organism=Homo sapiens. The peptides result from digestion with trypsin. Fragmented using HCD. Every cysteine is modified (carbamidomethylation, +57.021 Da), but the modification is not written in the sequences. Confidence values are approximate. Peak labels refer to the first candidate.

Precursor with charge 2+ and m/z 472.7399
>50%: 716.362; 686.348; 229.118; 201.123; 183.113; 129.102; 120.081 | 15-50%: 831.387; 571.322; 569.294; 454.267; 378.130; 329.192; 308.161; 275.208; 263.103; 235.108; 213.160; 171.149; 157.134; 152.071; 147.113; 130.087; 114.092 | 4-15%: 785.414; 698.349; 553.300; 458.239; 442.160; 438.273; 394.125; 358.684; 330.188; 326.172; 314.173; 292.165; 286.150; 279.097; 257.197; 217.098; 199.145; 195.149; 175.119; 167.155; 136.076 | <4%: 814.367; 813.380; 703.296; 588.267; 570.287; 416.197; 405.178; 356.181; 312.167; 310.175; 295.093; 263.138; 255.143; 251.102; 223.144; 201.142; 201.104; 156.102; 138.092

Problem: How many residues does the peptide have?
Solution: It contains 7 residues.

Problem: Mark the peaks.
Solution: 147.113 (y1) | 275.208 (y2) | 438.273 (y3) | 553.300 (y4) | 716.362 (y5) | 358.684 (y5++) | 831.387 (y6) | 416.197 (y6++) | 229.118 (b2) | 129.102 (y1-H2O) | 130.087 (y1-NH3) | 257.197 (y2-H2O) | 698.349 (y5-H2O) | 813.380 (y6-H2O) | 814.367 (y6-NH3) | 201.123 (a2) | 394.125 (int(DYD)) | 442.160 (int(YDY)) | 136.076 (Imm-Y)

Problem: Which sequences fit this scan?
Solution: LDYDYKK [very strong, 99%]